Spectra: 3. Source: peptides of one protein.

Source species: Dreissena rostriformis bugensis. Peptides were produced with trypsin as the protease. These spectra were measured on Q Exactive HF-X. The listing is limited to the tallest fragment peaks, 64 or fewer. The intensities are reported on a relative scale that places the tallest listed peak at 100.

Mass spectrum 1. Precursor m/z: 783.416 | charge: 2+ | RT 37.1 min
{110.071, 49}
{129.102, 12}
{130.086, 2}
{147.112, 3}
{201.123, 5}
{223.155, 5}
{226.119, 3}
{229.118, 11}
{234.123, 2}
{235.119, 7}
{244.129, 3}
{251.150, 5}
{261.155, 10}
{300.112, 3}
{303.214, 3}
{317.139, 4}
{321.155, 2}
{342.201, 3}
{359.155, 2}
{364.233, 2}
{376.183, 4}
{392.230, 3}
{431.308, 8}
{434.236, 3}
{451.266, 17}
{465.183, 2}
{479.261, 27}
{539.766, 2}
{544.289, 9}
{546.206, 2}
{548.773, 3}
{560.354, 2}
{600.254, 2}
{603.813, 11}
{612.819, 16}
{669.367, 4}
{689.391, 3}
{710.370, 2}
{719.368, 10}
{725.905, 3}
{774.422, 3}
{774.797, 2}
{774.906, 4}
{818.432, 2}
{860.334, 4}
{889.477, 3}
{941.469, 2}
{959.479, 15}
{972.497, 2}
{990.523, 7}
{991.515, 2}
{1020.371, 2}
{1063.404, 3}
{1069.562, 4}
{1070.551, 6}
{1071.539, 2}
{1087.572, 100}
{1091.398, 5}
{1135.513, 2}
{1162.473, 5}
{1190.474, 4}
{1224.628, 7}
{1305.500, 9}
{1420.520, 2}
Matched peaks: 110.071 is immonium H | 129.102 is y1-H2O | 130.086 is y1-NH3 | 147.112 is y1 | 201.123 is a2 | 223.155 is internal-LH-CO | 229.118 is b2 | 235.119 is internal-HP | 251.150 is internal-LH | 303.214 is y2 | 342.201 is b3 | 364.233 is internal-LLH | 431.308 is y3 | 451.266 is a4 | 479.261 is b4 | 544.289 is y9^2+ | 560.354 is y4 | 603.813 is y10-H2O^2+ | 612.819 is y10^2+ | 669.367 is y11^2+ | 689.391 is y5 | 710.370 is b12^2+ | 725.905 is y12^2+ | 774.422 is precursor-H2O^2+ | 774.906 is precursor-NH3^2+ | 818.432 is y6 | 889.477 is y7 | 972.497 is y8-H2O | 990.523 is y8 | 1069.562 is y9-H2O | 1070.551 is y9-NH3 | 1087.572 is y9 | 1135.513 is b10 | 1224.628 is y10
Proposed peptide: DLLHPTAEEEKRK [confident, 99%]

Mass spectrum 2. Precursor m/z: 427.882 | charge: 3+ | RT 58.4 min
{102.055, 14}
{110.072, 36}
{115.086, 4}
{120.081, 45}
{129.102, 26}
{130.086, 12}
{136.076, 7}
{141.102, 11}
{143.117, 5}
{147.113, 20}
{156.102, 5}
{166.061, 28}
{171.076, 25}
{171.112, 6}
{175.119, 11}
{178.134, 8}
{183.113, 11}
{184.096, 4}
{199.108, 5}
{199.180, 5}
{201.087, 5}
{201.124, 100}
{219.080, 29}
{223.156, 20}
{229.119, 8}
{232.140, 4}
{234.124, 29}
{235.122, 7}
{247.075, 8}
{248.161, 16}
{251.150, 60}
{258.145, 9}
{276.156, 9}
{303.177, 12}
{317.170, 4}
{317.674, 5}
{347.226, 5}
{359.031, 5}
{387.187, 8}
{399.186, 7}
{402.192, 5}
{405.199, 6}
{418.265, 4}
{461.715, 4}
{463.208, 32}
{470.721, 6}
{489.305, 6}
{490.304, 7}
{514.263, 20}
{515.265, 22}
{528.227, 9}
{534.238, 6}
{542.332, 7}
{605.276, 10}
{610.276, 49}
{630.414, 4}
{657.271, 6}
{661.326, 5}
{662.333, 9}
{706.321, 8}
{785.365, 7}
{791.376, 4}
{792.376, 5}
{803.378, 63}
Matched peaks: 102.055 is immonium E | 110.072 is immonium H | 129.102 is y1-H2O | 130.086 is y1-NH3 | 147.113 is y1 | 201.124 is a2 | 229.119 is b2 | 258.145 is y2-H2O | 276.156 is y2 | 387.187 is y3-H2O | 399.186 is internal-PTAE | 402.192 is y7^2+ | 405.199 is y3 | 461.715 is y8-H2O^2+ | 470.721 is y8^2+ | 528.227 is internal-PTAEE | 534.238 is y4 | 605.276 is y5 | 657.271 is internal-PTAEEE | 706.321 is y6 | 785.365 is y7-H2O | 803.378 is y7
Proposed peptide: DLLHPTAEEEK [confident, 99%]

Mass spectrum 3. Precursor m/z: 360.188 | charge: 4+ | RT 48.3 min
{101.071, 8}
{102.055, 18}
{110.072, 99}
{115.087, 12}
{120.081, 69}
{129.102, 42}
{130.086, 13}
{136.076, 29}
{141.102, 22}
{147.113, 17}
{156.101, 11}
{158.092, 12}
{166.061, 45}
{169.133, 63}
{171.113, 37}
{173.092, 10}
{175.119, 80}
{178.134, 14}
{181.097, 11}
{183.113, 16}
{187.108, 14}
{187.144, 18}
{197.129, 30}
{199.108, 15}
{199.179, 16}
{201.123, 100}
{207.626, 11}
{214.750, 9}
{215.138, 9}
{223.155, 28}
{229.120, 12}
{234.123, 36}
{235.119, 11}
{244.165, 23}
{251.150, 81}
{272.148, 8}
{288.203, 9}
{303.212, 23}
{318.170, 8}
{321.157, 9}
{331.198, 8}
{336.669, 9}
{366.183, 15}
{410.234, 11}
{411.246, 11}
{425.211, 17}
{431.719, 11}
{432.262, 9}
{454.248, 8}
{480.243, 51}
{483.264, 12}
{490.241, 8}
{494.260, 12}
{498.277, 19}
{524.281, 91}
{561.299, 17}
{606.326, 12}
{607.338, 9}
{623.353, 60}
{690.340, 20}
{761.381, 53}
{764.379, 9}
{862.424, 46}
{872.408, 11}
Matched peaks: 102.055 is immonium E | 110.072 is immonium H | 158.092 is y1-NH3 | 175.119 is y1 | 201.123 is a2 | 207.626 is y3-H2O^2+ | 229.120 is b2 | 272.148 is y4-H2O^2+ | 303.212 is y2 | 336.669 is y5-H2O^2+ | 366.183 is y9^3+ | 431.719 is y7^2+ | 432.262 is y3 | 480.243 is y8^2+ | 561.299 is y4 | 690.340 is y5 | 761.381 is y6 | 862.424 is y7
Proposed peptide: DLLHPTAEEEKR [confident, 99%]

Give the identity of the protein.
40S ribosomal protein S27 (DPMN_033267, A0A9D4M6P5, Dreissena polymorpha).

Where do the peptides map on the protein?
DLLHPTAEEEK (6-16), DLLHPTAEEEKR (6-17), DLLHPTAEEEKRK (6-18).

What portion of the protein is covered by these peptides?
Coverage by residue: 13 of 84 (15%).